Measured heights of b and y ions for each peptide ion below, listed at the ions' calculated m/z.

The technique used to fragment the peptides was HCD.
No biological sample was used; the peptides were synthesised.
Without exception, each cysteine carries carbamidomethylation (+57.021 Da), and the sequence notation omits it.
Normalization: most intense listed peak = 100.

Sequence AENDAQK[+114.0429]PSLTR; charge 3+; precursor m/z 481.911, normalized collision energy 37
175.119 8 y1
201.087 10 b2
276.167 4 y2
287.171 5 y5++
315.130 3 b3
389.251 5 y3
408.240 3 y6++
430.157 4 b4
476.283 15 y4
501.194 3 b5
573.336 100 y5
629.253 1 b6
815.473 12 y6
943.532 5 y7
1014.569 4 y8

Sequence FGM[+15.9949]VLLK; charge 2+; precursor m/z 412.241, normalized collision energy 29
147.113 52 y1
205.097 21 b2
260.197 21 y2
352.133 6 b3
373.281 14 y3
451.201 5 b4
472.349 14 y4
564.285 14 b5
619.385 26 y5
676.406 100 y6

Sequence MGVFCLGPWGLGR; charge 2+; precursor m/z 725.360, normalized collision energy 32
175.119 4 y1
189.069 29 b2
232.140 10 y2
288.138 32 b3
343.193 1 y6++
345.224 3 y3
402.246 12 y4
435.206 4 b4
508.261 2 y9++
581.795 2 y10++
588.325 3 y5
595.237 2 b5
685.378 35 y6
708.321 1 b6
742.399 100 y7
855.484 49 y8
1015.514 49 y9
1162.583 36 y10
1261.651 2 y11
1318.672 5 y12

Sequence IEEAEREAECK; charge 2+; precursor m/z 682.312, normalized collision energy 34
147.113 28 y1
243.134 59 b2
307.143 100 y2
372.177 14 b3
436.186 7 y3
496.727 14 y8++
507.223 10 y4
561.248 41 y9++
625.770 59 y10++
636.266 7 y5
728.357 7 b6
792.367 17 y6
857.400 14 b7
921.409 14 y7
928.437 21 b8
992.447 34 y8
1057.480 93 b9
1121.489 69 y9
1217.510 17 b10
1250.532 38 y10

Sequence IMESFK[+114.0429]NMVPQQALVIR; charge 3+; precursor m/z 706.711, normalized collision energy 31
175.119 5 y1
245.132 12 b2
288.203 4 y2
374.174 4 b3
387.271 4 y3
414.259 2 y7++
462.785 31 y8++
482.731 2 b7++
500.355 4 y4
548.252 2 b8++
571.393 7 y5
699.451 14 y6
755.930 3 y12++
827.510 7 y7
829.464 2 y13++
850.413 2 b6
924.562 100 y8
937.501 3 y15++
964.456 2 b7
1023.631 5 y9
1095.496 6 b8
1194.565 4 b9
1268.714 4 y11